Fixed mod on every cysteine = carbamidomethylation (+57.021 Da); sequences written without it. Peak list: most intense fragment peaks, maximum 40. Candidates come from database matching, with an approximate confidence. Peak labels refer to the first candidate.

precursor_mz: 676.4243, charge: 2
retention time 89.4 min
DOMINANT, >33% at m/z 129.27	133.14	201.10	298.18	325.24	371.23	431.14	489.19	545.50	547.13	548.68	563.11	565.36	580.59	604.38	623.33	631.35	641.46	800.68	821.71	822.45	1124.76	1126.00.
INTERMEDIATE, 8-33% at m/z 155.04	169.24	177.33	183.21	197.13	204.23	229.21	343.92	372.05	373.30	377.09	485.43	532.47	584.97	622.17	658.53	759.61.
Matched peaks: [(545.50, "y5"), (658.53, "y6 +L"), (800.68, "y8 +AA"), (1124.76, "y11 +PNL"), (563.11, "y11^2"), (325.24, "b3 +KVP"), (623.33, "b6 +NLA")]
Leading candidate: KVPNLAALLTVGR
Chance of being right: 99%
Elemental formula: C61H110N18O16
Monoisotopic mass: 1350.8347 Da
Matched intensity: 17%
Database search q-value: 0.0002
Taxon: Deinococcus radiodurans
Precursor neutral mass: 1350.834 Da

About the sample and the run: Sample organism: Deinococcus radiodurans R1 = ATCC 13939 = DSM 20539. Enzyme used for proteolysis: trypsin. The fragmentation method was HCD. Fragments were measured at unit resolution, so match them within 0.5 m/z.